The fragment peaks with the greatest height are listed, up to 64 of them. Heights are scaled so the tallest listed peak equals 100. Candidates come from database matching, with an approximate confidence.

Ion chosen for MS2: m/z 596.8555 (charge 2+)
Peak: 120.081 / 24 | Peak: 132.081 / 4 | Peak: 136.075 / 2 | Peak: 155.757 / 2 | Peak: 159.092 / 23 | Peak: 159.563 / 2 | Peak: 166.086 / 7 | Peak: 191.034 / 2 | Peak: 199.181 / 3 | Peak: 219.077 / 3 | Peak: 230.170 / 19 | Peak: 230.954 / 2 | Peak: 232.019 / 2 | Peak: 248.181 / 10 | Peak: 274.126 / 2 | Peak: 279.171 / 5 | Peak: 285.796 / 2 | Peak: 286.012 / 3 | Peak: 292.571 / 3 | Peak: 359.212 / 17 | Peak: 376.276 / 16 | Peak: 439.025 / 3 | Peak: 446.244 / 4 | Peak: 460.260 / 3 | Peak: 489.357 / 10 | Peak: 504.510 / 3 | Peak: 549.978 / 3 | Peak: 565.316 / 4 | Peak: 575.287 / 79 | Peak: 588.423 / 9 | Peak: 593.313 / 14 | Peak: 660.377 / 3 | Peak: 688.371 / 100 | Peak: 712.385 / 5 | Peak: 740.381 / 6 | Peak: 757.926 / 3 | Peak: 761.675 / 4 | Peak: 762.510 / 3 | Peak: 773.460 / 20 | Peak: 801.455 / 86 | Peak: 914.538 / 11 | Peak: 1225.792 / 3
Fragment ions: [(166.09, "y1"), (279.17, "y2"), (359.21, "b1"), (460.26, "b2"), (575.29, "b3"), (688.37, "b4"), (801.46, "b5"), (914.54, "b6"), (660.38, "a4"), (773.46, "a5"), (120.08, "immonium F"), (230.17, "intact tag")]
Sequence: [+229.1629]-ETDLLILF, probability 0.99
PTMs: a TMT 6/10/11-plex tag on the N-terminus
Molecular formula: C54[13C]4H94N9[15N]O16
Error: +0.9 ppm
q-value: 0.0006
From protein: Lupus La protein (SSB, P05455)
Neutral mass: 1191.696 Da
Cleavage: one end was not made by the enzyme

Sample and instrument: The sample derives from Homo sapiens. Sample details: material: lung tissue; clinical group: never-smoker lung adenocarcinoma without EGFR or ALK alteration; extract: tryptic peptides, high-pH reversed-phase fraction, global proteome; fraction: 16. The proteins underwent trypsin digestion. Instrument: Q Exactive; fragmentation: HCD.